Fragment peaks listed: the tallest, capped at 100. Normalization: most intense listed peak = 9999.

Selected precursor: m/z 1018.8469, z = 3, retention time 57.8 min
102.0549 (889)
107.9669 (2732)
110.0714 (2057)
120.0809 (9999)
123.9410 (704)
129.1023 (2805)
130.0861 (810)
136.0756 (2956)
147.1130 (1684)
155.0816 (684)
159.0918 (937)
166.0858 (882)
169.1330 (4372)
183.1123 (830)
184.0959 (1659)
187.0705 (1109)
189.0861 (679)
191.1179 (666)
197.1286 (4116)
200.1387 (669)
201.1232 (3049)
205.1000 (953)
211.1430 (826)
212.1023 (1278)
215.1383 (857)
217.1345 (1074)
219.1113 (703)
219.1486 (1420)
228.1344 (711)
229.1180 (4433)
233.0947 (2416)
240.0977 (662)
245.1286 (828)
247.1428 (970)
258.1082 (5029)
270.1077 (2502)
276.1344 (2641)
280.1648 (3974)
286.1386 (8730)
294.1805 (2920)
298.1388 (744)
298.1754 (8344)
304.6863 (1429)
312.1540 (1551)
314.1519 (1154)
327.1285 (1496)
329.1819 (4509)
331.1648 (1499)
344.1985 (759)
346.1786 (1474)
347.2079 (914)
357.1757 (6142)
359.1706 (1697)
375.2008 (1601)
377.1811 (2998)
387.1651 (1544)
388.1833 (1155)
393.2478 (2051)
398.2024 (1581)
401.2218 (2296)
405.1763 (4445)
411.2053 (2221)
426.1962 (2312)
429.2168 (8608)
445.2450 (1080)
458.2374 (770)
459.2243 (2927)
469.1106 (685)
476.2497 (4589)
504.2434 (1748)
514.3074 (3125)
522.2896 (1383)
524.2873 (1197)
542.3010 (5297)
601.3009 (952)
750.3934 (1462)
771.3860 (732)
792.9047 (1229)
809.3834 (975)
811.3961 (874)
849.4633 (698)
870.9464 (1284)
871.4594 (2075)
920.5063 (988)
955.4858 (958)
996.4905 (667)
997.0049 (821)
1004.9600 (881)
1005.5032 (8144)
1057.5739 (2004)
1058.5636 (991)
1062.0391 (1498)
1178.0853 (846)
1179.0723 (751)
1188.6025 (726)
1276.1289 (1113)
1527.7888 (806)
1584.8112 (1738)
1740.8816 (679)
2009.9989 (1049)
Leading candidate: VEGAFPVTMLPGDGVGPELMHAVK[Succinyl]EVFK
Confidence in the match: 99%
Modified residues: succinylation on K24
Formula: C139H216N32O41S2
Calculated monoisotopic mass: 3053.5242 Da
Error: -1.7 ppm
Bonds covered: 20 of 27
From protein: Isocitrate dehydrogenase [NAD] subunit, mitochondrial (Idh3b, Q91VA7)
Location: 44-71
Residues whose order the peaks leave open: V1-E2, T8-M9, P11-D13, G14-V15, P17-L19
Identified fragments: 120.0809 (immonium F), 286.1386 (b3), 429.2168 (PVTM internal), 298.1754 (PVT internal), 1005.5032 (y18++), 357.1757 (b4), 542.3010 (PVTML internal), 258.1082 (EGA internal), 476.2497 (a5), 329.1819 (a4), 405.1763 (EGAF internal), 229.1180 (b2), 197.1286 (y3++), 280.1648 (PVT-H2O internal), 201.1232 (a2), 294.1805 (y2), 129.1023 (y1-H2O), 276.1344 (GAF internal), 270.1077 (PGD internal), 426.1962 (PGDGV internal), 110.0714 (immonium H), 393.2478 (y3), 1057.5739 (y8), 504.2434 (b5), 1584.8112 (y13), 147.1130 (y1), 1062.0391 (y19++), 327.1285 (PGDG internal), 346.1786 (TML internal), 750.3934 (y5), 522.2896 (y4), 870.9464 (y15++), 792.9047 (y13++), 1276.1289 (y23++), 445.2450 (FPVT internal), 2009.9989 (y18), 920.5063 (y7), 601.3009 (b6), 102.0549 (immonium E), 1178.0853 (y21++), 997.0049 (y18-NH3++), 130.0861 (y1-NH3), 1527.7888 (y12), 344.1985 (FPV internal), 1188.6025 (y9), 849.4633 (y6), 1740.8816 (y15), 996.4905 (y18-H2O++), 240.0977 (EGA-H2O internal)

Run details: Derived from Mus musculus. The sample: strain: C57BL/6; material: brain tissue; treatment: sham (saline injection); time: 3 days after surgery; extract: succinyllysine-enriched peptides. Protease used: trypsin. Run on Q Exactive HF, fragmented with HCD.